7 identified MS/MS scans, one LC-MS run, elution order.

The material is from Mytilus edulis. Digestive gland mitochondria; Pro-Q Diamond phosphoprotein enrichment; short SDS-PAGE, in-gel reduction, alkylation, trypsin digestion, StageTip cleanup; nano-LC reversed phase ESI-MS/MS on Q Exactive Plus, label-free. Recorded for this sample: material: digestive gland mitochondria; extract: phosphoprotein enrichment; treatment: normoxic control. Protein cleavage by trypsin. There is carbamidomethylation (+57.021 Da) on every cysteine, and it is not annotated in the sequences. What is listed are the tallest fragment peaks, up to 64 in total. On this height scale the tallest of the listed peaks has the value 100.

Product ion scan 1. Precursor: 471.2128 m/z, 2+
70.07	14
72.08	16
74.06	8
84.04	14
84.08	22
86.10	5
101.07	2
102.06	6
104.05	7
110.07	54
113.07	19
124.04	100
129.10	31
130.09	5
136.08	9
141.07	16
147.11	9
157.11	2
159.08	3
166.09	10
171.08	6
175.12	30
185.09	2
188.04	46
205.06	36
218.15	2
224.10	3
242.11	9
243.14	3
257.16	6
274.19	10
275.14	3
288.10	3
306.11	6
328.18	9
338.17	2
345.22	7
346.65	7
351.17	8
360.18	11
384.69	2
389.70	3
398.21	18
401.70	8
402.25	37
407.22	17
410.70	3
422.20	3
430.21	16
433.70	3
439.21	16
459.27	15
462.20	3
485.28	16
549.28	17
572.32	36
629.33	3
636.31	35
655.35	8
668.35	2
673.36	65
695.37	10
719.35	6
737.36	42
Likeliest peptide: GM[+15.9949]TSM[+15.9949]GAVR
Probability: 0.99
Assigned peaks: y7-CH4SO 673.36; y7 737.36; y4 402.25; b2 205.06; y6-CH4SO 572.32; y6 636.31; y1 175.12; y5 549.28; b2-CH4SO 141.07; y5-CH4SO 485.28; prec-CH4SO^2 439.21; imm V 72.08; y7-H2O^2 360.18; y2 274.19; b3-CH4SO 242.11; imm T 74.06; imm M 104.05; y3 345.22; y7-H2O 719.35; b3 306.11; y2-NH3 257.16; prec-H2O^2 462.20; y5^2 275.14; b3-H2O 288.10; y5-CH4SO^2 243.14; y8-H2O^2 433.70; y1-H2O 157.11

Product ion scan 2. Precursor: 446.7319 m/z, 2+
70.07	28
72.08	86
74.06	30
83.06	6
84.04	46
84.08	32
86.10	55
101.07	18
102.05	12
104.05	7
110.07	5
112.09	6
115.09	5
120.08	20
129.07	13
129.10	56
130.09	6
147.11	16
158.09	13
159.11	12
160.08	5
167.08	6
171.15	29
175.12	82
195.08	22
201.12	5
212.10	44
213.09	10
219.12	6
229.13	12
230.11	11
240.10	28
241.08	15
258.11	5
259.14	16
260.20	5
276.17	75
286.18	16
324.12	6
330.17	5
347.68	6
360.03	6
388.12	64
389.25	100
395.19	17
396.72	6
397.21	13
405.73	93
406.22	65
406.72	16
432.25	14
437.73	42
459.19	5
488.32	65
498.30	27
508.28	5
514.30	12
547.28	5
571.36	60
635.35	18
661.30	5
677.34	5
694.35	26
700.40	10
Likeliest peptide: QEM[+15.9949]VLTR
Probability: 0.99
Assigned peaks: y3 389.25; imm V 72.08; y1 175.12; y2 276.17; y4 488.32; b3-NH3 388.12; y5-CH4SO 571.36; imm L/I 86.10; imm E-H2O 84.04; prec-H2O^2 437.73; imm T 74.06; b2-H2O 240.10; y5 635.35; a1 101.07; y2-NH3 259.14; b2-NH3 241.08; y1-NH3 158.09; imm E 102.05; a2 230.11; y6-CH4SO 700.40; imm M 104.05; imm R-NH3 112.09; b2 258.11

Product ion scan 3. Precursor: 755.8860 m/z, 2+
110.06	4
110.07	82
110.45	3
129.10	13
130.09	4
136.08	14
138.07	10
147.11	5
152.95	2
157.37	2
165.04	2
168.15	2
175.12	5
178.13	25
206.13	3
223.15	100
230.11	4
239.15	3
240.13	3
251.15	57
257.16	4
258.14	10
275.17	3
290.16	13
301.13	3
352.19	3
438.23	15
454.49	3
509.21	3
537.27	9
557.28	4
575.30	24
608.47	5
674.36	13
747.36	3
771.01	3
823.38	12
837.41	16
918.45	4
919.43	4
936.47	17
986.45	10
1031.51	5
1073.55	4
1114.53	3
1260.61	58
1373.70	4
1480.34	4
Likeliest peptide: HITQLEDVHYQK
Probability: 0.99
Assigned peaks: a2 223.15; imm H 110.07; y10 1260.61; b2 251.15; y4 575.30; b8 936.47; b7 837.41; y3 438.23; imm Y 136.08; y5 674.36; y1-H2O 129.10; y2-NH3 258.14; b9^2 537.27; y8 1031.51; y1 147.11; internal TQ 230.11; y1-NH3 130.09; y2-H2O 257.16; y11 1373.70; y4-H2O 557.28; b9 1073.55; y2 275.17; internal HY 301.13; prec-NH3^2 747.36; b3 352.19

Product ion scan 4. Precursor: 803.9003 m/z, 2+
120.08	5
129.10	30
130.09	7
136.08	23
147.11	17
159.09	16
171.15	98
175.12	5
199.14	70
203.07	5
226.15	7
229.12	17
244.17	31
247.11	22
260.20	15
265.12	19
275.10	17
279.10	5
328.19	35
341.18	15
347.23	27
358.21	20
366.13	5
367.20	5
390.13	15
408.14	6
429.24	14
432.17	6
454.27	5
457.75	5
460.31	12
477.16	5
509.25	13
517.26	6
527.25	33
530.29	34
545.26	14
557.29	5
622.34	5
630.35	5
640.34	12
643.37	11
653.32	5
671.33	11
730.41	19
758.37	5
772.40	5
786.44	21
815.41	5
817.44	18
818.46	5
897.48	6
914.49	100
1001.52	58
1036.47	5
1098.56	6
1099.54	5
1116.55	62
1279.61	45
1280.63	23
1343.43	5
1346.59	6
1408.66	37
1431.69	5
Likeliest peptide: VVEYDSPSSLTANPK
Probability: 0.99
Assigned peaks: y9 914.49; a2 171.15; b2 199.14; y11 1116.55; y10 1001.52; y12 1279.61; y13 1408.66; b3 328.19; y5 530.29; y2 244.17; y1-H2O 129.10; imm Y 136.08; y3 358.21; y7 730.41; y8 817.44; y1 147.11; internal VE 229.12; y3-NH3 341.18; internal EYD-H2O 390.13; y4 429.24; y6 643.37; y1-NH3 130.09; y2-H2O 226.15; b13-NH3 1346.59; internal EYD 408.14; internal PSSLTA 557.29; internal YD 279.10; y9^2 457.75; internal YDS 366.13; internal DS 203.07

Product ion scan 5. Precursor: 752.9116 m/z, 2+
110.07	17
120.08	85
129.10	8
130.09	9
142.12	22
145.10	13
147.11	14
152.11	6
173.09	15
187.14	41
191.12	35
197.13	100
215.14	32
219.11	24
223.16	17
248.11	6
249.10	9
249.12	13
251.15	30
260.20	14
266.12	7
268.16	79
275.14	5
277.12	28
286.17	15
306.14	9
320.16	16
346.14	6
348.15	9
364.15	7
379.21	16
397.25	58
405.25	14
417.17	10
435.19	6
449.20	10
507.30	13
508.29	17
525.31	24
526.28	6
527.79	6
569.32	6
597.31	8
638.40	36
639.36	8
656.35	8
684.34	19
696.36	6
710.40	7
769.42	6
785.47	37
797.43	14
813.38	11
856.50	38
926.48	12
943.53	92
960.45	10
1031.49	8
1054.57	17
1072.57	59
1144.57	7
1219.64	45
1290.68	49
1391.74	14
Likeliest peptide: ITAFESAFLQHIK
Probability: 0.99
Assigned peaks: b2-H2O 197.13; y8 943.53; imm F 120.08; b3-H2O 268.16; y9 1072.57; y3 397.25; y11 1290.68; y10 1219.64; a2 187.14; y7 856.50; y6 785.47; y5 638.40; internal AF-CO 191.12; b2 215.14; internal HI 251.15; internal FE 277.12; y4 525.31; internal AF 219.11; imm H 110.07; y4-NH3 508.29; y9-H2O 1054.57; internal HI-CO 223.16; internal LQH 379.21; internal TAF 320.16; internal TA 173.09; b3 286.17; y2 260.20; y1 147.11; y12 1391.74; internal TA-CO 145.10; internal FE-CO 249.12; y4-H2O 507.30; internal TAFE 449.20; y1-NH3 130.09; internal AFE 348.15; internal SAF 306.14; y1-H2O 129.10; internal FES 364.15; internal QH 266.12; internal FLQH 526.28; internal AFES 435.19; internal FES-H2O 346.14; y12^2 696.36; y9-H2O^2 527.79

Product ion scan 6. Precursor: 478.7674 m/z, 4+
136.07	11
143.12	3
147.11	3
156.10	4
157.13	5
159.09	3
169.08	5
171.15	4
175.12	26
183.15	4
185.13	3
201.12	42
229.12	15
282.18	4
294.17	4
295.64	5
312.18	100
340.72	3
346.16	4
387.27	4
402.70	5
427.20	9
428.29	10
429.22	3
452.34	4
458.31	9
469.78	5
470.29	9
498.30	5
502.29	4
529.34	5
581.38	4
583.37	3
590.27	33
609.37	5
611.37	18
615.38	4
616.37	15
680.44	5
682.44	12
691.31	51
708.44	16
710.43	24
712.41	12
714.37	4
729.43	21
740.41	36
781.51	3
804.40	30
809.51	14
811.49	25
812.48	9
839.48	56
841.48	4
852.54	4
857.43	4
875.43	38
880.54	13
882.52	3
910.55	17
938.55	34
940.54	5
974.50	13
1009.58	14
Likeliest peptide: VEIRPIMVVALTYDHR
Probability: 0.99
Assigned peaks: y2 312.18; b7 839.48; y5 691.31; a2 201.12; y7 875.43; b8 938.55; y4 590.27; y6 804.40; y1 175.12; b11^2 611.37; a8 910.55; b6 708.44; b2 229.12; y8 974.50; imm Y 136.07; y3 427.20; internal AL-CO 157.13; a6 680.44; b4 498.30; b8^2 469.78; y6^2 402.70; y4^2 295.64; y5^2 346.16; y7-H2O 857.43; y2-H2O 294.17; internal AL 185.13; y7-H2O^2 429.22

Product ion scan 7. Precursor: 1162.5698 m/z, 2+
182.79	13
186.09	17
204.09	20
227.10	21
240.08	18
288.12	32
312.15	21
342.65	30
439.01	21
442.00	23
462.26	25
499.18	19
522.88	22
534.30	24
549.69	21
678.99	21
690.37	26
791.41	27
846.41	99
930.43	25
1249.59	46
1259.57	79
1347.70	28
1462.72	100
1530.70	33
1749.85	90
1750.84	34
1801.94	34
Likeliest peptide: TDATSVSSLDTVENLTDIDSIK
Probability: 0.90
Assigned peaks: y13 1462.72; y16 1749.85; b3 288.12; y12 1347.70; y7 791.41; y6 690.37; y4 462.26